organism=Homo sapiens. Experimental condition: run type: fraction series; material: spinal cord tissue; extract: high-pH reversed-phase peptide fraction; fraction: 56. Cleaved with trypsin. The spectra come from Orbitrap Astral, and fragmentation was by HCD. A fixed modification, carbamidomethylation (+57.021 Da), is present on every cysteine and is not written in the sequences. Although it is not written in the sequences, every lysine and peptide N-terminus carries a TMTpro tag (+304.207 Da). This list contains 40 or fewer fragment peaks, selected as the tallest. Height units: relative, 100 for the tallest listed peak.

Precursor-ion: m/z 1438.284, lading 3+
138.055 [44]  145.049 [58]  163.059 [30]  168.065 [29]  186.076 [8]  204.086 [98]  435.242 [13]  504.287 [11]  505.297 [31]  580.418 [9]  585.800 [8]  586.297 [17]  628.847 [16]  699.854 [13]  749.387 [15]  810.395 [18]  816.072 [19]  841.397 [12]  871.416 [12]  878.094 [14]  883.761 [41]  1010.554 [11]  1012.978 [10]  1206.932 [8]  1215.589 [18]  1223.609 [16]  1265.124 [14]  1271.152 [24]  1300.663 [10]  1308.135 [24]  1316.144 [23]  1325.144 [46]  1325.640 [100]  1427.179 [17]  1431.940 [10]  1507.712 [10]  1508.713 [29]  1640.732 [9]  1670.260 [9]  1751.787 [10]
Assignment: AEPGTHLCIDVEDAMN[Glycan:HexNAc2Hex9]ITR picked at isotope +2 - 0.90
Mods: an N-glycan of composition HexNAc2Hex9 on N16; Chemical formula: C166[13C]7H285N29[15N]2O90S2; Cleavages seen: 6 of 18; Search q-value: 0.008; From protein: Osteopetrosis-associated transmembrane protein 1 (OSTM1, Q86WC4); Protein positions: 248-266; Taxon: Homo sapiens; Precursor neutral mass: 4311.830 Da (M+2 peak); Residues the ladder does not order: A1-E2, P3-L7, I9-D10, E12-D13, A14-R19
Explained peaks:
HexNAc fragment oxonium	138.06
HexNAc-2H2O oxonium	168.07
HexNAc-H2O oxonium	186.08
HexNAc oxonium	204.09
b2+	505.30
b8++	585.80
b8++ iso1	586.30
b10++	699.85
b11++	749.39
Y0+++	816.07
b13++	871.42
Y1+++	883.76
b7+	1010.55
Y0++	1223.61
Y1++	1325.14
Y1++ iso1	1325.64
Y3++	1507.71